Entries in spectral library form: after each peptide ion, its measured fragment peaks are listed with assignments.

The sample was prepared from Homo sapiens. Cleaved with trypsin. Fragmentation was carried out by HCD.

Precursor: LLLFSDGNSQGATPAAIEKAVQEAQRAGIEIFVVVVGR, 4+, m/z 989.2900
340.258 (637) <b3>
374.242 (114) <internal LLF>
458.271 (90)
459.331 (121) <a4>
463.218 (75) <internal LFSD>
487.326 (80) <b4>
529.343 (90) <y5>
775.485 (110) <y7>
807.481 (133) <y15^2>
828.477 (76)
871.998 (89) <y16^2>
884.169 (429) <y25^3>
900.472 (98)
900.720 (79)
904.722 (116)
917.855 (217) <y26^3>
928.503 (97)
928.732 (81)
928.993 (113)
932.993 (97)
933.251 (96)
936.024 (199) <y17^2>
941.540 (84) <y27^3>
960.547 (488) <y28^3>
985.551 (270) <y18^2>
997.556 (202)
1003.232 (191) <y29^3>
1003.888 (241)
1021.077 (325) <y19^2>
1026.896 (82)
1032.238 (400) <y30^3>
1064.906 (74)
1070.248 (124) <y31^3>
1074.568 (103)
1083.583 (136)
1085.125 (208) <y20^2>
1089.257 (313) <y32^3>
1127.604 (280) <y33^3>
1138.589 (72)
1145.278 (90)
1149.645 (291) <y21^2>
1150.938 (288)
1151.912 (206)
1152.575 (78)
1156.612 (729) <y34^3>
1194.625 (73)
1199.986 (227)
1200.297 (290)
1204.609 (100)
1205.636 (497) <y35^3>
1206.650 (755)
1207.225 (147)
1237.657 (98)
1241.713 (150) <y23^2>
1243.324 (183) <y36^3>
1304.668 (79) <b13>
1325.755 (1000) <y25^2>
1376.282 (334) <y26^2>
1411.801 (89) <y27^2>
1414.801 (100)
1415.803 (153)
1440.304 (352) <y28^2>
1505.329 (100)
1548.855 (80)
Confidence in the match: 99%

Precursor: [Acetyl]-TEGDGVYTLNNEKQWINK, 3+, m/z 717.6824
101.068 (204)
104.837 (145)
114.144 (178)
116.071 (713) <a1>
129.102 (425) <y1-18>
130.065 (236)
136.075 (343) <Imm-Y>
142.714 (133)
147.113 (222) <y1>
155.441 (139)
159.092 (290) <Imm-W>
170.403 (126)
171.186 (129)
172.947 (136)
176.886 (144)
227.103 (838)
243.486 (145)
244.129 (232) <y2-17>
245.113 (996) <a2>
255.100 (384) <b2-18>
261.155 (1000) <y2>
270.875 (164)
273.107 (351) <b2>
283.142 (156)
329.148 (175) <internal GDGV>
369.814 (130)
371.287 (162)
374.243 (237) <y3>
424.127 (156)
455.014 (152)
484.158 (215) <b5-18>
502.175 (264) <b5>
528.805 (128)
548.904 (159)
560.319 (242) <y4>
643.844 (239) <y10^2>
688.385 (258) <y5>
694.370 (279) <y11^2>
725.363 (136)
775.904 (716) <y12^2>
818.950 (147)
842.544 (190)
853.934 (360) <y14^2>
862.800 (131)
939.969 (648) <y16^2>
940.953 (237)
947.505 (171)
1046.879 (241)
1059.347 (175)
1059.563 (149) <y8>
1064.637 (177)
1141.772 (157)
1173.601 (337) <y9>
1218.814 (181)
1286.682 (256) <y10>
1387.743 (247) <y11>
1388.723 (171)
1667.989 (142)
Confidence in the match: 99%

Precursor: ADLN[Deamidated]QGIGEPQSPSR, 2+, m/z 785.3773
110.071 (51)
147.113 (57)
159.077 (59) <a2>
175.119 (182) <y1>
187.071 (113) <b2>
199.072 (69)
200.103 (151)
201.123 (86) <internal DL-28>
226.119 (60) <internal PQ>
229.118 (114) <internal DL>
239.113 (78)
240.097 (94)
244.092 (114) <internal N[Deamidated]Q>
256.093 (61)
257.124 (116)
274.103 (76)
300.156 (73) <b3>
301.114 (107) <internal N[Deamidated]QG>
311.135 (210)
311.171 (69)
313.186 (99)
327.130 (82)
328.161 (149)
329.145 (53)
329.182 (62)
345.140 (108)
353.183 (48)
355.124 (62)
357.177 (75) <internal LN[Deamidated]Q>
359.203 (170) <y3>
369.176 (80)
397.172 (72) <b4-18>
399.198 (58)
414.198 (52) <internal LN[Deamidated]QG>
415.181 (106) <b4>
422.202 (79)
429.209 (50) <y8^2>
440.214 (136)
446.233 (128) <y4>
458.224 (72)
468.209 (53)
511.250 (73)
544.232 (49)
546.287 (49)
551.245 (66)
568.271 (71)
574.291 (48) <y5>
582.250 (62) <b6-18>
600.260 (81) <b6>
639.309 (80)
654.321 (94) <y6-17>
657.317 (74)
671.346 (942) <y6>
675.357 (63)
749.353 (67)
767.368 (220)
768.346 (70)
800.386 (130) <y7>
857.409 (1000) <y8>
970.495 (183) <y9>
1027.515 (532) <y10>
1138.549 (93) <y11-17>
1155.570 (162) <y11>
1270.603 (129) <y12>
Confidence in the match: 98%